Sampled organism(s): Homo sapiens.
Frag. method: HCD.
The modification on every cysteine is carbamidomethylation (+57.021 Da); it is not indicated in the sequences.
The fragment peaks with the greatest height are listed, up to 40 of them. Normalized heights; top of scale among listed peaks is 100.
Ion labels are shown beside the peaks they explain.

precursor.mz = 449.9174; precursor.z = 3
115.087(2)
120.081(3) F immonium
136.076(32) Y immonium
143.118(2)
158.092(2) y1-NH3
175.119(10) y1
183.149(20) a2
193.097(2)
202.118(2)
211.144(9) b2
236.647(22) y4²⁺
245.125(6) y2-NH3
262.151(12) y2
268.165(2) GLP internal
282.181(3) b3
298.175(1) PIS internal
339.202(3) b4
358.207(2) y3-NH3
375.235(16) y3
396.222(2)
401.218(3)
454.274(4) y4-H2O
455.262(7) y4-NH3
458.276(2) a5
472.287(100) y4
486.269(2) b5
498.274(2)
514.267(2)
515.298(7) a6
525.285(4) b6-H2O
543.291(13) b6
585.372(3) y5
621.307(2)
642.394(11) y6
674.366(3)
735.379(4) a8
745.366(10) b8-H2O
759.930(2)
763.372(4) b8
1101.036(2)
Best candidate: PLAGFGYGLPISR - 99%
Modified residues: none
Monoisotopic mass: 1346.7347 Da
Mass error: -3.2 ppm
Backbone bonds with an ion: 11 of 12
Residues the ladder does not order: P1-L2